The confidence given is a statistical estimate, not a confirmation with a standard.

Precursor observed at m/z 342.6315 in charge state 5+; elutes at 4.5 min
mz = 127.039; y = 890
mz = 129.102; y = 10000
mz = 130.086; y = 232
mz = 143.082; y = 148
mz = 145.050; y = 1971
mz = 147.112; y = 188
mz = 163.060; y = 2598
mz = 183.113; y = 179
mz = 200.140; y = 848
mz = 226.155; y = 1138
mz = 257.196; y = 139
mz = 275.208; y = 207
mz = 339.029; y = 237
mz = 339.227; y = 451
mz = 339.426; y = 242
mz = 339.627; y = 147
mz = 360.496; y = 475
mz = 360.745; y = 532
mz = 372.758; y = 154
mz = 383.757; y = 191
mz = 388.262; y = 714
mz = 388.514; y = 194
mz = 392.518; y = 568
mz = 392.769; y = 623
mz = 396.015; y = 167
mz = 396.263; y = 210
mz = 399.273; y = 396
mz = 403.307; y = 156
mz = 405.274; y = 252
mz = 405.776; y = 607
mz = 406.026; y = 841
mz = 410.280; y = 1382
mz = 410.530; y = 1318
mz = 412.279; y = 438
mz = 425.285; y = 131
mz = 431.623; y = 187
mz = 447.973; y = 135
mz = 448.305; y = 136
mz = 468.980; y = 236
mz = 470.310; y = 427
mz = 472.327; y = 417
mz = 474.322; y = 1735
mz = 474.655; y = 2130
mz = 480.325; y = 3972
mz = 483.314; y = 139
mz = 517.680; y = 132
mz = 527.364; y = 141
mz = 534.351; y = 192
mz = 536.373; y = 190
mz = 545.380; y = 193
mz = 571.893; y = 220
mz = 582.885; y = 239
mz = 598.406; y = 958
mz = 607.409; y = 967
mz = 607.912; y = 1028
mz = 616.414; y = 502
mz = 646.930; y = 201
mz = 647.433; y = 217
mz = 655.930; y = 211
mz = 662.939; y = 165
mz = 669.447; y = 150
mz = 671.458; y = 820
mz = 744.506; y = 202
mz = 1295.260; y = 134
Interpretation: AAKPKAAKAKKAAAKKK - secure, 99%
Precursor mass error: +0.7 ppm
Bond coverage: 13 of 16
Protein: Histone H1.5 (H1-5, P16401)
Position in protein: 210-226
Protein's organism: Homo sapiens
Residues the ladder does not order: A9-K10
Peak assignments:
mz = 127.039; y = 890; label = ?
mz = 129.102; y = 10000; label = y1-H2O
mz = 130.086; y = 232; label = y1-NH3
mz = 143.082; y = 148; label = b2
mz = 145.050; y = 1971; label = ?
mz = 147.112; y = 188; label = y1
mz = 163.060; y = 2598; label = ?
mz = 183.113; y = 179; label = ?
mz = 200.140; y = 848; label = ?
mz = 226.155; y = 1138; label = ?
mz = 257.196; y = 139; label = y2-H2O
mz = 275.208; y = 207; label = y2
mz = 339.029; y = 237; label = prec-H2O^5+
mz = 339.227; y = 451; label = prec-NH3^5+
mz = 339.426; y = 242; label = prec-NH3^5+ isotope
mz = 339.627; y = 147; label = prec-NH3^5+ 2nd isotope
mz = 360.496; y = 475; label = ?
mz = 360.745; y = 532; label = ?
mz = 372.758; y = 154; label = y7^2+
mz = 383.757; y = 191; label = b8^2+
mz = 388.262; y = 714; label = ?
mz = 388.514; y = 194; label = ?
mz = 392.518; y = 568; label = ?
mz = 392.769; y = 623; label = ?
mz = 396.015; y = 167; label = ?
mz = 396.263; y = 210; label = ?
mz = 399.273; y = 396; label = KAAK internal
mz = 403.307; y = 156; label = y3
mz = 405.274; y = 252; label = y12^3+
mz = 405.776; y = 607; label = ?
mz = 406.026; y = 841; label = ?
mz = 410.280; y = 1382; label = ?
mz = 410.530; y = 1318; label = ?
mz = 412.279; y = 438; label = ?
mz = 425.285; y = 131; label = AKPK internal
mz = 431.623; y = 187; label = ?
mz = 447.973; y = 135; label = y13^3+
mz = 448.305; y = 136; label = y13^3+ isotope
mz = 468.980; y = 236; label = ?
mz = 470.310; y = 427; label = ?
mz = 472.327; y = 417; label = y9^2+
mz = 474.322; y = 1735; label = ?
mz = 474.655; y = 2130; label = ?
mz = 480.325; y = 3972; label = y14^3+
mz = 483.314; y = 139; label = b10^2+
mz = 517.680; y = 132; label = ?
mz = 527.364; y = 141; label = ?
mz = 534.351; y = 192; label = ?
mz = 536.373; y = 190; label = y10^2+
mz = 545.380; y = 193; label = y5
mz = 571.893; y = 220; label = y11^2+
mz = 582.885; y = 239; label = b12^2+
mz = 598.406; y = 958; label = ?
mz = 607.409; y = 967; label = y12^2+
mz = 607.912; y = 1028; label = y12^2+ isotope
mz = 616.414; y = 502; label = y6
mz = 646.930; y = 201; label = ?
mz = 647.433; y = 217; label = ?
mz = 655.930; y = 211; label = ?
mz = 662.939; y = 165; label = y13-NH3^2+
mz = 669.447; y = 150; label = ?
mz = 671.458; y = 820; label = y13^2+
mz = 744.506; y = 202; label = y7
mz = 1295.260; y = 134; label = ?

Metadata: The sample was obtained from Homo sapiens. Sample details: material: breast milk. Cleaved with trypsin. Which fragmentation method? HCD.